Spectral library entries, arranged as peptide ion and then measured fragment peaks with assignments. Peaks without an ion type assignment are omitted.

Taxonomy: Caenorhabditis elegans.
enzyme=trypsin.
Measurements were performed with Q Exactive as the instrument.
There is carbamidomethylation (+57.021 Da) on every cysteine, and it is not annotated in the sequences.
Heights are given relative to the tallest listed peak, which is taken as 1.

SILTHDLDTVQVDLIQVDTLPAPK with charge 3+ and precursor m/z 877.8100
1. 187.1442, 0.16 [internal-LT-CO]
2. 200.1395, 0.10 [internal-VQ-CO]
3. 215.1387, 0.10 [internal-LT]
4. 228.1345, 0.30 [internal-VQ]
5. 244.1663, 0.68 [y2]
6. 343.1597, 0.38 [internal-QVD]
7. 412.2549, 1.00 [y4]
8. 489.7472, 0.09 [b9-H2O++]
9. 539.2871, 0.09 [b10-H2O++]
10. 552.3146, 0.09 [b5]
11. 612.3149, 0.17 [b11++]
12. 710.8455, 0.08 [b13-NH3++]
13. 741.4100, 0.52 [y7]
14. 840.4861, 0.71 [y8]
15. 895.4548, 0.30 [b8]
16. 951.5038, 0.15 [y9-NH3]
17. 968.5406, 0.83 [y9]
18. 996.4893, 0.44 [b9]
19. 1077.5405, 0.35 [b10-H2O]
20. 1081.6224, 0.44 [y10]
21. 1095.5686, 0.42 [b10]
22. 1223.6342, 0.26 [b11]
23. 1309.7432, 0.13 [y12]
24. 1310.7393, 0.17 [y12 isotope]
25. 1437.7177, 0.16 [b13]
Confidence: confident

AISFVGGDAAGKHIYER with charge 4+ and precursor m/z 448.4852
1. 136.0755, 0.07 [imm(Y)]
2. 157.1336, 0.71 [a2]
3. 175.1191, 0.17 [y1]
4. 185.1287, 0.16 [b2]
5. 201.1238, 0.09 [internal-IS]
6. 207.1129, 0.93 [internal-SF-CO]
7. 230.0773, 0.09 [internal-GGD]
8. 235.1078, 0.39 [internal-SF]
9. 301.1140, 0.06 [internal-GGDA]
10. 334.1741, 0.03 [internal-SFV]
11. 359.1861, 0.09 [y5++]
12. 425.2103, 0.05 [y12+++]
13. 451.7457, 0.08 [y7++]
14. 467.2253, 0.20 [y3]
15. 487.2635, 0.14 [y8++]
16. 522.7842, 0.32 [y9++]
17. 580.3057, 0.23 [y4]
18. 608.8104, 0.17 [y11++]
19. 637.3181, 1.00 [y12++]
20. 686.8529, 0.43 [y13++]
21. 717.3676, 0.36 [y5]
22. 845.4562, 0.05 [y6]
23. 902.4875, 0.26 [y7]
24. 973.5212, 0.10 [y8]
Confidence: confident

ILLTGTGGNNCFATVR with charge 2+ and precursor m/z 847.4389
1. 175.1190, 0.25 [y1]
2. 199.1802, 0.57 [a2]
3. 215.1387, 0.18 [internal-LT]
4. 227.1752, 1.00 [b2]
5. 274.1868, 0.12 [y2]
6. 310.2099, 0.06 [internal-LLT-H2O]
7. 328.2233, 0.08 [internal-LLT]
8. 340.2584, 0.20 [b3]
9. 375.2356, 0.27 [y3]
10. 385.2437, 0.04 [internal-LLTG]
11. 441.3059, 0.11 [b4]
12. 446.2731, 0.20 [y4]
13. 593.3401, 0.15 [y5]
14. 668.8044, 0.17 [y13-H2O++]
15. 725.3470, 0.16 [y14-H2O++]
16. 753.3671, 0.17 [y6]
17. 867.4130, 0.16 [y7]
18. 981.4575, 0.16 [y8]
19. 1038.4764, 0.29 [y9]
20. 1095.5007, 0.68 [y10]
21. 1196.5509, 0.31 [y11]
22. 1235.5576, 0.07 [y12-H2O]
23. 1253.5695, 0.78 [y12]
24. 1354.6115, 0.60 [y13]
25. 1467.7032, 0.15 [y14]
Confidence: confident